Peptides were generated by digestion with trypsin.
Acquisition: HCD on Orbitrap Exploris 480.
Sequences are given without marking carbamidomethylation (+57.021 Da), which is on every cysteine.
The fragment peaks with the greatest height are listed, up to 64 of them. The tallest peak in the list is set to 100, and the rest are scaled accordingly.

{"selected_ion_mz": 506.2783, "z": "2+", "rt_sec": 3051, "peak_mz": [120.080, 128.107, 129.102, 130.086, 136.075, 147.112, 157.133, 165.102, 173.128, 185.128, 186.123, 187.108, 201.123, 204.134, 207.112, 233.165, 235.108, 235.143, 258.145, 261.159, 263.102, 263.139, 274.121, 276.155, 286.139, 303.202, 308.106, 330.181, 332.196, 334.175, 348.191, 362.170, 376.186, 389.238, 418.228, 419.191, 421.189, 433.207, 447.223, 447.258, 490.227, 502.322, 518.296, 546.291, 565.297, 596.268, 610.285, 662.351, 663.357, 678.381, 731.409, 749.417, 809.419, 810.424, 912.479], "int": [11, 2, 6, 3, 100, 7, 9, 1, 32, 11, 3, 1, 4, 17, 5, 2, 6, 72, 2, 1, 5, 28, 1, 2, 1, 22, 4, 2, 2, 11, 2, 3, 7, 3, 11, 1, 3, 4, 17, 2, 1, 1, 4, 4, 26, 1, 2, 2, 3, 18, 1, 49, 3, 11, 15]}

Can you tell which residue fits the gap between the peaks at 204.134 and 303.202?
The observed gap, 99.068, agrees with the residue mass of valine (V), 99.068.

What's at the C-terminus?
K = lysine.

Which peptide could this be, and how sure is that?
1. VYAIFDVGK (0.99)

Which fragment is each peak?
immonium F = 120.080, y1-H2O = 129.102, y1-NH3 = 130.086, immonium Y = 136.075, y1 = 147.112, int. AI-CO = 157.133, int. AI = 185.128, y2-H2O = 186.123, y2-NH3 = 187.108, y2 = 204.134, int. YA-CO = 207.112, int. IF-CO = 233.165, int. YA = 235.108, a2 = 235.143, int. IF = 261.159, int. FD = 263.102, b2 = 263.139, y3 = 303.202, int. AIF = 332.196, b3 = 334.175, int. YAI = 348.191, int. FDV = 362.170, int. IFD = 376.186, y4 = 418.228, int. FDVG = 419.191, int. AIFD = 447.223, b4 = 447.258, y5 = 565.297, y6 = 678.381, y7-H2O = 731.409, y7 = 749.417, y8 = 912.479

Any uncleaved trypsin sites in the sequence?
None present.

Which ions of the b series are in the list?
b2, b3 and b4.